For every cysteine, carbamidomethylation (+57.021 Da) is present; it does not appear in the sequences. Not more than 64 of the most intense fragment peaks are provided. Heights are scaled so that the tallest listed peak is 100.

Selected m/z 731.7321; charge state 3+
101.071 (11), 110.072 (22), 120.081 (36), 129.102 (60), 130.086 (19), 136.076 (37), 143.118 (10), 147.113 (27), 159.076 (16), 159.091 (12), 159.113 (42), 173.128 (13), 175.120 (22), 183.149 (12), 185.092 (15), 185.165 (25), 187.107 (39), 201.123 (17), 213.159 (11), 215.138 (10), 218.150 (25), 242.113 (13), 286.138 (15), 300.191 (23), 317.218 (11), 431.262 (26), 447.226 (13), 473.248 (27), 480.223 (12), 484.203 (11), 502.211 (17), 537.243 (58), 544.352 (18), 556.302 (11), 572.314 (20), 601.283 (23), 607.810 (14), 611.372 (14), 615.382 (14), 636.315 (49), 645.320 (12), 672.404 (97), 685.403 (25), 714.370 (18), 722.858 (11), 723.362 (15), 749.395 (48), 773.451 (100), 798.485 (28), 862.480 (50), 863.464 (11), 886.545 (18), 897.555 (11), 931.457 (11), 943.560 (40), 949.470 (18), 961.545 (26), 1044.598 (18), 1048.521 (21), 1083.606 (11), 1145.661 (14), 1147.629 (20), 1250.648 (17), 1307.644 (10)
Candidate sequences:
* SVLM(ox)GTKDTVTTGLTGAINVAK [0.99]
Calculated monoisotopic mass: 2192.1722 Da
Precursor mass error: +1.0 ppm
Intensity explained: 50%
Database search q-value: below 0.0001
From protein: Perilipin-4 (Plin4, O88492)
Measured neutral mass: 2192.174 Da
Stretches of unproven order: S1-V2, G5-T9
Annotation: 129.102 = y1-H2O, 130.086 = y1-NH3, 147.113 = y1, 159.076 = internal GT, 159.113 = y3++, 185.165 = internal VL-CO, 187.107 = b2, 201.123 = y2-NH3, 213.159 = internal VL, 215.138 = internal LT, 218.150 = y2, 300.191 = b3, 317.218 = y3, 431.262 = y4, 447.226 = b4, 544.352 = y5, 615.382 = y6, 645.320 = b13-H2O++, 672.404 = y7, 773.451 = y8, 886.545 = y9, 931.457 = b9-H2O, 943.560 = y10, 949.470 = b9, 1044.598 = y11, 1048.521 = b10, 1145.661 = y12, 1307.644 = b13

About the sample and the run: Sample species: Mus musculus. Recorded for this sample: genotype: wild type; material: bladder; extract: integral membrane fraction (carbonate-extracted); time: adult. Digestion: trypsin.